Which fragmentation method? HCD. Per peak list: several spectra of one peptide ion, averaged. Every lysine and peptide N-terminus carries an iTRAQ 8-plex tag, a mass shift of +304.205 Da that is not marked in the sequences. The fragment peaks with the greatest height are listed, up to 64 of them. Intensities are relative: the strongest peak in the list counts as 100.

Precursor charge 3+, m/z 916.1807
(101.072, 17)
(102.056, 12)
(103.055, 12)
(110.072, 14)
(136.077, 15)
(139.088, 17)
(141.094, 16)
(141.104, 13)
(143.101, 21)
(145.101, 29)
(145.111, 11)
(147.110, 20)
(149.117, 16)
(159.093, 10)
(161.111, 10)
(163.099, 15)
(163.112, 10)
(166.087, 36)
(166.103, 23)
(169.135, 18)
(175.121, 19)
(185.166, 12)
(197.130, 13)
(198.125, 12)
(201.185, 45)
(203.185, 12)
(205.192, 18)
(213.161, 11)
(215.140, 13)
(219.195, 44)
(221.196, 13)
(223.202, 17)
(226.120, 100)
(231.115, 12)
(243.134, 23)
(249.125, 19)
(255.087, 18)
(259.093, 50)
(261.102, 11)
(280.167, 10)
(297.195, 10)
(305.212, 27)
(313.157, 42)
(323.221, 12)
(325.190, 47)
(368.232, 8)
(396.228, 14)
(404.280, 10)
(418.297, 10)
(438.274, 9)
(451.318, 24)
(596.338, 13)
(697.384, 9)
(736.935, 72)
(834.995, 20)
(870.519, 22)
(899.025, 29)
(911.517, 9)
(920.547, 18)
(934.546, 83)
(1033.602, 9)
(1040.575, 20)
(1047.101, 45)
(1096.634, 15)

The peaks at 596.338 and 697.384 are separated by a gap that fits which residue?
Spacing 101.046 -> threonine (T), residue mass 101.048.

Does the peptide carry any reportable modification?
Modifications to report: none.

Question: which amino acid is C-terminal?
Phenylalanine, i.e. F.

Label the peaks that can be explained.
166.087 y(1) +F, 313.157 y(2) +F, 596.338 b(2) +QY, 697.384 b(3) +T, 911.517 b(5) +TL, 736.935 b(7)²⁺ +EK, 834.995 b(9)²⁺ +PV, 870.519 b(10)²⁺ +A, 899.025 b(11)²⁺ +G, 934.546 b(12)²⁺ +A, 1047.101 b(14)²⁺ +PQ, 1096.634 b(15)²⁺ +V, 226.120 int. GAP, 325.190 int. PQV, 396.228 int. APQV, 438.274 int. PQVL, 101.072 imm Q, 102.056 imm E, 136.077 imm Y, 305.212 tag ion

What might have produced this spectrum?
QYTTLEKPVAGAPQVLEFF
Reliability: 99%

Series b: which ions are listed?
b2, b3, b5, b7, b9, b10, b11, b12, b14 and b15.

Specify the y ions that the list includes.
y1 and y2.

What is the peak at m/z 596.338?
The ion at m/z 596.338 is b(2), corresponding to the first 2 residues (QY), charge 1+.

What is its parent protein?
Thiol:disulfide interchange protein DsbA (dsbA, P0AEG4), residues 27 to 45.